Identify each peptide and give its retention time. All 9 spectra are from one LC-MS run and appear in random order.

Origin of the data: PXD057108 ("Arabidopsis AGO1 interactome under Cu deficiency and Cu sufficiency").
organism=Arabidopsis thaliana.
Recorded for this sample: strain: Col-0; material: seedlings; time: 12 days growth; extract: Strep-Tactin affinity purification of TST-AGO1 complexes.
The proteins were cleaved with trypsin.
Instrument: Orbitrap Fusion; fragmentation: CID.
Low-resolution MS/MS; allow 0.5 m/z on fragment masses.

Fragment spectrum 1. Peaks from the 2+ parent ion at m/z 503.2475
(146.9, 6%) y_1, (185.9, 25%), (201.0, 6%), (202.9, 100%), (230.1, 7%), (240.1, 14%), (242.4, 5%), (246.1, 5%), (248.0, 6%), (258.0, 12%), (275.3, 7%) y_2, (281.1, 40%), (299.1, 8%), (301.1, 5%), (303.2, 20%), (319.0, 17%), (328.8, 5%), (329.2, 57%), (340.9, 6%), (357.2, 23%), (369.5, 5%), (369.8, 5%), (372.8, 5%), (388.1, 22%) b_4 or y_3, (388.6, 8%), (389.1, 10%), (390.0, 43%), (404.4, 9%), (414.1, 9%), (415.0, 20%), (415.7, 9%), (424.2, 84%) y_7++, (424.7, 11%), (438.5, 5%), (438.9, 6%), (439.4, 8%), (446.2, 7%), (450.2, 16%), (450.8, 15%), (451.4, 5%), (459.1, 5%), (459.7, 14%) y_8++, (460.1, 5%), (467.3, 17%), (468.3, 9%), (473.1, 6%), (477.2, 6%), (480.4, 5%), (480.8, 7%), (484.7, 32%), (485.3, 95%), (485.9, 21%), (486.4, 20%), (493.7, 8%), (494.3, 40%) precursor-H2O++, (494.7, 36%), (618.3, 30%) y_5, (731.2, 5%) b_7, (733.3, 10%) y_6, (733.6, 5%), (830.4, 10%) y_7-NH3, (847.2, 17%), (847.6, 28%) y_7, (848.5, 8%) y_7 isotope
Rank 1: SANDDDLKK
Estimated probability: 0.99
Elution time: 17.5 minutes

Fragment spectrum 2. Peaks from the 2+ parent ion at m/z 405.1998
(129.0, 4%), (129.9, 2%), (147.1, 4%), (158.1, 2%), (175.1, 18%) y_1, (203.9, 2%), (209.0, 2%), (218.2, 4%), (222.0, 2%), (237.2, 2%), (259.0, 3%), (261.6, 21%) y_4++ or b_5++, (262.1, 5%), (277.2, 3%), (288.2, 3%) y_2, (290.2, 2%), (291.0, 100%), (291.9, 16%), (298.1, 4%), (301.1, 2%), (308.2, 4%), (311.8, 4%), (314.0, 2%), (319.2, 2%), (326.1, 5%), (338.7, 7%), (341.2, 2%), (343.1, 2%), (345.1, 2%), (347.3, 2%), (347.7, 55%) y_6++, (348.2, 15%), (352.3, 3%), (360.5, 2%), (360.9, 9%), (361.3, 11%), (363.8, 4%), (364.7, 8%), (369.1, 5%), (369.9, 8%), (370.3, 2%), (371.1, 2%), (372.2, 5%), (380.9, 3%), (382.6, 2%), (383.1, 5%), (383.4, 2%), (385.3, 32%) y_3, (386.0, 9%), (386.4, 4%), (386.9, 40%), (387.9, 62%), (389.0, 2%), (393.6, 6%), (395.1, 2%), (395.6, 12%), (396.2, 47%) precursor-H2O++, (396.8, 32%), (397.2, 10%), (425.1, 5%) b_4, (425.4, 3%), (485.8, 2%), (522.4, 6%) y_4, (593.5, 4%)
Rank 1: DGDHPLR
Estimated probability: 0.99
Elution time: 19.4 minutes

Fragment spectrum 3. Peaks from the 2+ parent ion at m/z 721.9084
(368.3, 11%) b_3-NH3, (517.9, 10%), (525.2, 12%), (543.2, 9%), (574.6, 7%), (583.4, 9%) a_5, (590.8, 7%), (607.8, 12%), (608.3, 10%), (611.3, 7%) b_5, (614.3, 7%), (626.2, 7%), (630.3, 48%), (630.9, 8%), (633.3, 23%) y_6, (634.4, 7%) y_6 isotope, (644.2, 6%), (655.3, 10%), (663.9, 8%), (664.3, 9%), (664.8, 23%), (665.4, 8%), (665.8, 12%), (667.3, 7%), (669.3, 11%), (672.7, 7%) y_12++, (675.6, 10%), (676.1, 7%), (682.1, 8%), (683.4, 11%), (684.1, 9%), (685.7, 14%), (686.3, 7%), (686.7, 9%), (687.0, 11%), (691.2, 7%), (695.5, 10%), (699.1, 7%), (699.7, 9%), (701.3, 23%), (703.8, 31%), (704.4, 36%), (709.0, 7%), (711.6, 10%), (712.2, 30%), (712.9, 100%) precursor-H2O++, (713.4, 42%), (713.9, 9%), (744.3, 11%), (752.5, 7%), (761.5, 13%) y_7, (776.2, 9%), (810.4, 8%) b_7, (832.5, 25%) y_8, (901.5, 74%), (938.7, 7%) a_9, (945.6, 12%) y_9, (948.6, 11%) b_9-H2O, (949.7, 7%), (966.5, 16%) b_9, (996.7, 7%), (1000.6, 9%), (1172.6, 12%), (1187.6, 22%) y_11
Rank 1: VRELLAQGVSQSR
Estimated probability: 0.99
Elution time: 33.1 minutes

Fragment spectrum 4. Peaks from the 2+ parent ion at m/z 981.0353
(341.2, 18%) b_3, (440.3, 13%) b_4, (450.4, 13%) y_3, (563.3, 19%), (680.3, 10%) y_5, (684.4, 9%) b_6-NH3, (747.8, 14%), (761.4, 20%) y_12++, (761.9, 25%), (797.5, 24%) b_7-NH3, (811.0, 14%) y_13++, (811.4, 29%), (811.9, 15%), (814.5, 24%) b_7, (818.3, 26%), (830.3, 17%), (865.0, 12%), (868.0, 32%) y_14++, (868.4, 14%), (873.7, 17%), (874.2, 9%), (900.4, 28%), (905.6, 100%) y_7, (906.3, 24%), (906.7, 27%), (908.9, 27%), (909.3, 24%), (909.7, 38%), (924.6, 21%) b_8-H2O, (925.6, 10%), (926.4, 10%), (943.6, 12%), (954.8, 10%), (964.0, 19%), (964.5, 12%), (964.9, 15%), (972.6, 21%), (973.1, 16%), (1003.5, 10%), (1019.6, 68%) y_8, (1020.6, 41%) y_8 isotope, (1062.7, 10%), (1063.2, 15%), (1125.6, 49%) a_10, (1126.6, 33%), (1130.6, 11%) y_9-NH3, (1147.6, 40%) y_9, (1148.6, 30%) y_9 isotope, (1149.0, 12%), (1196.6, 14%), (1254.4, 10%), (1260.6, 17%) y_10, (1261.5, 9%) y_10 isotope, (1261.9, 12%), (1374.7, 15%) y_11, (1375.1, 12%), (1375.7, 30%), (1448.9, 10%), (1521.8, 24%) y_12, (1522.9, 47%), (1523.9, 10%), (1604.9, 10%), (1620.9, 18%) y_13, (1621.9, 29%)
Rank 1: NLIVFNLQNPQTEFKR
Estimated probability: 0.99
Elution time: 57.3 minutes

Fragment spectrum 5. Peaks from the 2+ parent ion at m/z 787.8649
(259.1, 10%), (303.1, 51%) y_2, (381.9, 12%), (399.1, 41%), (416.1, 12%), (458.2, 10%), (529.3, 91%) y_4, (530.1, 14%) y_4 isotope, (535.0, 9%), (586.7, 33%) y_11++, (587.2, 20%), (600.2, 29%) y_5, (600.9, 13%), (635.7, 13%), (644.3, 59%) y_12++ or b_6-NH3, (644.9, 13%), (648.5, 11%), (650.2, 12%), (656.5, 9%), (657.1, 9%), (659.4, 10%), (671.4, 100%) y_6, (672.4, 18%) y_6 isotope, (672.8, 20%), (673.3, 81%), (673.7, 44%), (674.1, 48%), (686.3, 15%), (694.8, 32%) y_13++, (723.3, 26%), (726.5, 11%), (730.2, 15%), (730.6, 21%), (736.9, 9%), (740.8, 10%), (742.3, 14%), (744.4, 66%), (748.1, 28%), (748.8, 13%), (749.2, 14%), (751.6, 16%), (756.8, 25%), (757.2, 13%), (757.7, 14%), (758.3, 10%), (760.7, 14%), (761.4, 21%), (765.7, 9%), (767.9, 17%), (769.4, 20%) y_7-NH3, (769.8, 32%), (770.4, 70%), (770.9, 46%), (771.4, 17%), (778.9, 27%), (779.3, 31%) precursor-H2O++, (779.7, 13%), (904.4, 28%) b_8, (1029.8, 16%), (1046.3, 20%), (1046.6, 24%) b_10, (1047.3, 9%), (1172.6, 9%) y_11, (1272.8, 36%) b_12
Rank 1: WTDSGNKDAAPEQR
Estimated probability: 0.99
Elution time: 23.8 minutes

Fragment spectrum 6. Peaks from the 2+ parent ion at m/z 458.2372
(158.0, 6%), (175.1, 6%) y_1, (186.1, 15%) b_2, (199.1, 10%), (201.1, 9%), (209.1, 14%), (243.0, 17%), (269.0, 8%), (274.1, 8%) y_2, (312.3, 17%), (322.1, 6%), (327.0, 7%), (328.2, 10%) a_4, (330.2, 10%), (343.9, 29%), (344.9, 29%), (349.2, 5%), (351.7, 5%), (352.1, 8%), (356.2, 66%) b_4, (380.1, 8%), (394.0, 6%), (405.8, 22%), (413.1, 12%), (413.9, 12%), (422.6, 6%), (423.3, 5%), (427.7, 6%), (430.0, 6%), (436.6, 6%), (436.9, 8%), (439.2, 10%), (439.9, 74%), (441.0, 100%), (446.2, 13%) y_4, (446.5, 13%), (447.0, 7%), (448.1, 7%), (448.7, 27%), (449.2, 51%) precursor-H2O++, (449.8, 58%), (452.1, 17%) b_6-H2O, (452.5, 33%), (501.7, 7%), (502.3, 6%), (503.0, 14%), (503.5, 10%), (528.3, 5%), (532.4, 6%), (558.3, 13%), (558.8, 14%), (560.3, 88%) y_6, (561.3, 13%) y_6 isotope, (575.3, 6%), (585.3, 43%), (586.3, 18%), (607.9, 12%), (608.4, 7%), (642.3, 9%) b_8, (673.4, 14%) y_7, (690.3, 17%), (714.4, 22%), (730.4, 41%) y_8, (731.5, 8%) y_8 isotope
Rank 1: NAGLGGGDVR
Estimated probability: 0.99
Elution time: 26.3 minutes

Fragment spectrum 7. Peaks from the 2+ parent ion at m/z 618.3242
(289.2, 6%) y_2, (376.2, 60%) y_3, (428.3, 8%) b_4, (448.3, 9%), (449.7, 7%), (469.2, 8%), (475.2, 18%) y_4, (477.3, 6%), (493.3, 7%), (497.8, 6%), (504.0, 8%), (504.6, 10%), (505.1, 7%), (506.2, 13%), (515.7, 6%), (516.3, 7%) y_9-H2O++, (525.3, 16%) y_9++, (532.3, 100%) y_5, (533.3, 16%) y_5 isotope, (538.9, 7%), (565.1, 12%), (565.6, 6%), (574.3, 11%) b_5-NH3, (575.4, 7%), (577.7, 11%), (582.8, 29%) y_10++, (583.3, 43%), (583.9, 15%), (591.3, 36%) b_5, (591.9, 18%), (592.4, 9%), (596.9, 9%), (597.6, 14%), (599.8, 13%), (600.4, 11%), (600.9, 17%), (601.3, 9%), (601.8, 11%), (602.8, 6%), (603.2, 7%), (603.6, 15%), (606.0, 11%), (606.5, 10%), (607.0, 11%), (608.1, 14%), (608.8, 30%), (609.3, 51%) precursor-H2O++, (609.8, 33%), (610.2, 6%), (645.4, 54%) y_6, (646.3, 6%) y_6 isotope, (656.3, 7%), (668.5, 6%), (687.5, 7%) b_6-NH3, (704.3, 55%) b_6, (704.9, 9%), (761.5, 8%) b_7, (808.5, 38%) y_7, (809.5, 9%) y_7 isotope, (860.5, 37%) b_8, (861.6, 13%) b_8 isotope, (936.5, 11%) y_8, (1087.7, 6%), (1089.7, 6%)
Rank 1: ADLQYIGVSNR
Estimated probability: 0.99
Elution time: 43.3 minutes

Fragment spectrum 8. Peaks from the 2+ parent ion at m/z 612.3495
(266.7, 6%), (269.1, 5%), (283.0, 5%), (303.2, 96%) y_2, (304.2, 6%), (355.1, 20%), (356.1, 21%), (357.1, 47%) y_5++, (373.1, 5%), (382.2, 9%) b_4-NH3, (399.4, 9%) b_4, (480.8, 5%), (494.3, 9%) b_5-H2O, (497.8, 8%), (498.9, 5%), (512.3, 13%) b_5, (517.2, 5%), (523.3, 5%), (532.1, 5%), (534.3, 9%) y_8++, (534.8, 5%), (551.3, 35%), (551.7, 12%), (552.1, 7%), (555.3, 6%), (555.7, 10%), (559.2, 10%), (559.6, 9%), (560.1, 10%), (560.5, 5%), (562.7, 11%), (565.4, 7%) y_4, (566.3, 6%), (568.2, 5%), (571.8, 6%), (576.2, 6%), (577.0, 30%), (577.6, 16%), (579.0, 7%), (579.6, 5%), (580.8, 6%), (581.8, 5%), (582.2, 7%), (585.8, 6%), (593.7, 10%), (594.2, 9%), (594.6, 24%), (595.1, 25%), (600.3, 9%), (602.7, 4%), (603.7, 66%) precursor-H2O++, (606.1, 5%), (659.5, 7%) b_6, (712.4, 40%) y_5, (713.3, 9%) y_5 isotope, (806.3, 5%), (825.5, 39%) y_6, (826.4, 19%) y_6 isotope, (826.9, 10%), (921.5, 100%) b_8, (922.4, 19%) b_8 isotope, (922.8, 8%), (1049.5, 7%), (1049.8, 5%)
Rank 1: VGNKLFFDKR
Estimated probability: 0.99
Elution time: 33.0 minutes

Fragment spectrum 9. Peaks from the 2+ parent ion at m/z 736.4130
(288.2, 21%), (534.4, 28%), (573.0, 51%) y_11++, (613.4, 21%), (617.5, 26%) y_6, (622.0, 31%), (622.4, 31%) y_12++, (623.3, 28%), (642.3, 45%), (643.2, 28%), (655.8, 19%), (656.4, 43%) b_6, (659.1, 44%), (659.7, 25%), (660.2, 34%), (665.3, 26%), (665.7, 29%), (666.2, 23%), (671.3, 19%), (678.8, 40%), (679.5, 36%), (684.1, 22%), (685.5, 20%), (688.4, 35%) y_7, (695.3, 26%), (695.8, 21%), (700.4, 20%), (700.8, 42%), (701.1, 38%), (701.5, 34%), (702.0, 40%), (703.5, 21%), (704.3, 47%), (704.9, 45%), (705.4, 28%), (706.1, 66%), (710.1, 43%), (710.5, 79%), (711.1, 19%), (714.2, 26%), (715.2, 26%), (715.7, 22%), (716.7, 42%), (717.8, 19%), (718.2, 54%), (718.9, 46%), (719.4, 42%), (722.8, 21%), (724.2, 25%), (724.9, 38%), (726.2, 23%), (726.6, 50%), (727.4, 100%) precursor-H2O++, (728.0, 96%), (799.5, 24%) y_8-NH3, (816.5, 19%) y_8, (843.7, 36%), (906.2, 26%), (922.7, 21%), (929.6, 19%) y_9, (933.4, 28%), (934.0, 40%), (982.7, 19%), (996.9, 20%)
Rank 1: DIVSQLQAGVKDAK
Estimated probability: 0.99
Elution time: 50.4 minutes